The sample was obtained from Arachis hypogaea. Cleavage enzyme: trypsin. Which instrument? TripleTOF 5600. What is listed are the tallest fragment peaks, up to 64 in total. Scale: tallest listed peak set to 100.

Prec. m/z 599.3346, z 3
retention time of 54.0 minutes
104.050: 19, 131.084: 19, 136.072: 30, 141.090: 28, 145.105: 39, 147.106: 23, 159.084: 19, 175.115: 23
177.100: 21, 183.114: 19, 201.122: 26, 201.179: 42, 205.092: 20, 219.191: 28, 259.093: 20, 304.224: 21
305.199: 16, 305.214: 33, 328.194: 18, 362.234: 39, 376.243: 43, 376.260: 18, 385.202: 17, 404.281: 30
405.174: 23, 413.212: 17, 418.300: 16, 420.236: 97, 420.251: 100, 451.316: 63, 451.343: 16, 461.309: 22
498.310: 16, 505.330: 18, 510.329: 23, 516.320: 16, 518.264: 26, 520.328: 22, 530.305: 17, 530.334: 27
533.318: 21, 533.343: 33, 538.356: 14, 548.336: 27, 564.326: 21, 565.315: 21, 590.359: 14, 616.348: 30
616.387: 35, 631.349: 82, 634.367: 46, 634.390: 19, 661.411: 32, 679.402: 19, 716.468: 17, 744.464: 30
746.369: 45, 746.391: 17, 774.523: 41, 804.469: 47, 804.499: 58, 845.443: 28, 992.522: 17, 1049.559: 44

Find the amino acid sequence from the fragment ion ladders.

In neutral form, the 3+ precursor at m/z 599.3346 has a mass of 1794.982 Da.

Starting from water plus a proton (19.018), the y series reads from the C-terminus:
y(n) 405.174: +386.156 = a gap, not read here
y(n) 518.264: +113.090 = L/I
y(n) 631.349: +113.085 = L/I
y(n) 746.369: +115.020 = D
y(n) 845.443: +99.074 = V
y(n) 992.522: +147.079 = F
From: last y ion; to: whole peptide (MH+); difference: 803.47 = a gap, not read here

Series: b; read from: N-terminus; start: a proton (1.007):
b1 420.236: +419.229 = D with the terminal +304.21
b2 533.318: +113.082 = L/I
b3 634.367: +101.049 = T
b5 804.469: +170.102 = a gap that could be A + V, or G + L/I

Combined: (itraq8)-DLT[gap 170.102]FVDLL[gap 386.156]. These steps give only the mass of each gap. Leu and Ile weigh the same, so both are written L.

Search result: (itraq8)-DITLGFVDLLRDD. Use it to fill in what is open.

170.102: LG, 170.106 by calculation
386.156: RDD, 386.155 by calculation
Total: 1794.967 Da calculated, 1794.982 Da from the precursor.

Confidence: 0.99
Assignments: {"whole tag": 305.214, "y3": 405.174, "b1": 420.236, "a2": 505.330, "y4": 518.264, "b2": 533.318, "y5": 631.349, "b3": 634.367, "y6": 746.369, "b5": 804.469, "y7": 845.443, "y8": 992.522}